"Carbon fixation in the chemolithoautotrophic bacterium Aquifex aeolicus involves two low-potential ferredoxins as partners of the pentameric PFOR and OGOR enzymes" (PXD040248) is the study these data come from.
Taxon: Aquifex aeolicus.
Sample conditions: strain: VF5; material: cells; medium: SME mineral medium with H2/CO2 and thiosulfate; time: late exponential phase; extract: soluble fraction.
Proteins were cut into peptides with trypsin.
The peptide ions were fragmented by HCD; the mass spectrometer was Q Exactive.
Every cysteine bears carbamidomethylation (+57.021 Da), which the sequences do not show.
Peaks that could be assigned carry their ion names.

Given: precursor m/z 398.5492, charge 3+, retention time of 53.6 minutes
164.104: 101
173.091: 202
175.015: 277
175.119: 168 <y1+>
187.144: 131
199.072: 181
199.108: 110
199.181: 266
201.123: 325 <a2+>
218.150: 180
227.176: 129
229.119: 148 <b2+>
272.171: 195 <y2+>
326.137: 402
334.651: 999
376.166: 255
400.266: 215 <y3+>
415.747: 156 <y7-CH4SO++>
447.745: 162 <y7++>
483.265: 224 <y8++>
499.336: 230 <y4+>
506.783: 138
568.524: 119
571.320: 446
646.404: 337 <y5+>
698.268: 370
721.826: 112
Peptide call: VEATM(ox)FVKPR
Probability correct: 0.99
PTMs: oxidation on M5
Molecular formula: C53H88N14O15S
Theoretical neutral mass: 1192.6274 Da
Precursor error: -1.4 ppm
Explained intensity: 33%
Bond coverage: 7 of 9
From protein: Small ribosomal subunit biogenesis GTPase RsgA (rsgA, O66555)
Protein positions: 229-238
Organism: Aquifex aeolicus